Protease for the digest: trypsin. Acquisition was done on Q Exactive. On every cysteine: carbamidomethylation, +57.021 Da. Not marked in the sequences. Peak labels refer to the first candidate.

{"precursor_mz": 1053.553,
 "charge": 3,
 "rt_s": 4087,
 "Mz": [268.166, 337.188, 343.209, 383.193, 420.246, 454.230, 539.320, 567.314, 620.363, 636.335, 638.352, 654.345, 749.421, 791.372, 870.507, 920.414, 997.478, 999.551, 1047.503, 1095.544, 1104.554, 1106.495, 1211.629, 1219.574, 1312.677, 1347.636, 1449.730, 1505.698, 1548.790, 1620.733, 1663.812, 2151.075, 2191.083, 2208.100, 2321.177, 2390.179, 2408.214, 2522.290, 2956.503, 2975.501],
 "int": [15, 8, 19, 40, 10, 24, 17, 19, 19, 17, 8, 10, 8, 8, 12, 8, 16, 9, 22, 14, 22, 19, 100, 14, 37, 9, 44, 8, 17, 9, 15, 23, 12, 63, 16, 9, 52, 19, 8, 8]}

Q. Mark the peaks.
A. y4 (420.246) | y6 +SI (620.363) | y8 +HL (870.507) | y9 +E (999.551) | y11 +PD (1211.629) | y12 +T (1312.677) | y13 +H (1449.730) | y19 (2151.075) | y20 +G (2208.100) | y20^2 (1104.554) | y21 +I (2321.177) | y22 +S (2408.214) | b6 (567.314) | b7 +A (638.352) | y20-17 (2191.083) | y20-18^2 (1095.544) | y28-18 (2956.503) | a6 (539.320) | internal IPG (268.166) | internal PGLD (383.193) | internal PGLDA (454.230)

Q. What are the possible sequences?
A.
1. AIPGLDALSIGPNLYDVHTPDEHLSISSVK | near certain
Likely also present: GLGEMDGTQLWETTMDPAR (2+, m/z 1054.48): y3 (343.209) | y7 (791.372) | y8 (920.414) | y9 (1106.495) | y10 (1219.574) | y11 (1347.636) | y13 (1505.698) | y14 (1620.733)